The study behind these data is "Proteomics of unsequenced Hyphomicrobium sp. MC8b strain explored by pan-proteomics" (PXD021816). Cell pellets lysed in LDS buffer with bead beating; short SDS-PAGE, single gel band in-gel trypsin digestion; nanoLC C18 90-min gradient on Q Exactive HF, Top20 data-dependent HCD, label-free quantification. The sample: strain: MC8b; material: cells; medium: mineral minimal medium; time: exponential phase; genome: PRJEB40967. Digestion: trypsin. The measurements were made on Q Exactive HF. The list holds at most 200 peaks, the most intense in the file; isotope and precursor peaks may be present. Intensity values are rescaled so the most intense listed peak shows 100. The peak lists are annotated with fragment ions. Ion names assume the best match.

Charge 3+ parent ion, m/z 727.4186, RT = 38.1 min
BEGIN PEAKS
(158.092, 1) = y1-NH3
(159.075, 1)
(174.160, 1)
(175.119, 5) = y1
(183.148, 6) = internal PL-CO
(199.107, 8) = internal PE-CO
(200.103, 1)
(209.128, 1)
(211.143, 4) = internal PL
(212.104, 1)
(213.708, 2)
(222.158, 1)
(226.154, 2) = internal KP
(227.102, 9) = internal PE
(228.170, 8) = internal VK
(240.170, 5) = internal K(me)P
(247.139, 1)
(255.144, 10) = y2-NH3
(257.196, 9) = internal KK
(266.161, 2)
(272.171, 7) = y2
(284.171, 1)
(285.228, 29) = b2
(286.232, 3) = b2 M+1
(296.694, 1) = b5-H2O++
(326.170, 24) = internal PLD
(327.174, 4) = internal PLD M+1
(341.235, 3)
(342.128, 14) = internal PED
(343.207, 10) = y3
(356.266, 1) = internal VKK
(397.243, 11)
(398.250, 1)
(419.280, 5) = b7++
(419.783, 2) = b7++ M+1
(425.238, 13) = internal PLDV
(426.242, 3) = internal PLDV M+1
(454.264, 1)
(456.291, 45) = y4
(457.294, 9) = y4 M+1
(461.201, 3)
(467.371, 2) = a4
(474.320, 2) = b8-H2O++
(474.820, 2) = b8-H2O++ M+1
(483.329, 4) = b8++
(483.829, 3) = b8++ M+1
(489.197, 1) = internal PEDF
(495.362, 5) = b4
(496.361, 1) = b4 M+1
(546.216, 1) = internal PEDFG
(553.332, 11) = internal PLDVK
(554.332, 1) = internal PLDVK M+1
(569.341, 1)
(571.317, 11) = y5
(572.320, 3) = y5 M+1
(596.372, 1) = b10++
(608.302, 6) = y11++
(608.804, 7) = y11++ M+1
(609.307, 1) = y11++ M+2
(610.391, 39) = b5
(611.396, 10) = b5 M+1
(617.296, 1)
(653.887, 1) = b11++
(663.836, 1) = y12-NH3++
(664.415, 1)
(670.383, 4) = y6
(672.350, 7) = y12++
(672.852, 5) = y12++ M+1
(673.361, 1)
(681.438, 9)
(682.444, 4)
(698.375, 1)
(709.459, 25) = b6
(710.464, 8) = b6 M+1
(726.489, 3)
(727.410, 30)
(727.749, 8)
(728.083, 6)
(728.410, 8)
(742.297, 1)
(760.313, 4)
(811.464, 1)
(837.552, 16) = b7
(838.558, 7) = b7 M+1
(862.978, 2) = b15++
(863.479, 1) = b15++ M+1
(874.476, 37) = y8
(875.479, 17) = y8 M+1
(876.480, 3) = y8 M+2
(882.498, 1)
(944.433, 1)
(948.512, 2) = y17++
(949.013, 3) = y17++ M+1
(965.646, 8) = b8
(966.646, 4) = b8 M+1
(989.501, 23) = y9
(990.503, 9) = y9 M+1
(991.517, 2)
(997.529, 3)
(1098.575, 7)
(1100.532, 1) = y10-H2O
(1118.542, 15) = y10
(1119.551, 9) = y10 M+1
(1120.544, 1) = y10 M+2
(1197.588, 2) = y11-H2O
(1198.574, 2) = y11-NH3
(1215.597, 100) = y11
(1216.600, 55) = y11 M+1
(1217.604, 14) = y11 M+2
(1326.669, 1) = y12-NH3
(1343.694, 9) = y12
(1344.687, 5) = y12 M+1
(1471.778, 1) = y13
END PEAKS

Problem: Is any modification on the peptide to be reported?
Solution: Yes, report methylation on K1 and methylation on K2.

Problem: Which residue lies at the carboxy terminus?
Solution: Arginine, i.e. R.

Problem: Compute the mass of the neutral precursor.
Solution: 2179.234 Da, which is the difference m/z − 1.00728 multiplied by 3.

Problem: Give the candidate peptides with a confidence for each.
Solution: K(me)K(me)PLDVKKPEDFGVDIAPR (90%)

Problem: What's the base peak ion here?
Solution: m/z 1215.597, ion y11, the last 11 residues (PEDFGVDIAPR), charge 1+.

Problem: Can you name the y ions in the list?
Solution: y1, y2, y3, y4, y5, y6, y8, y9, y10, y11, y12, y13 and y17.

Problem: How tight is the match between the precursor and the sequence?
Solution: Calculated m/z 727.4194 implies an error of -1.2 ppm.

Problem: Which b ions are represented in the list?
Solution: b2, b4, b5, b6, b7, b8, b10, b11 and b15.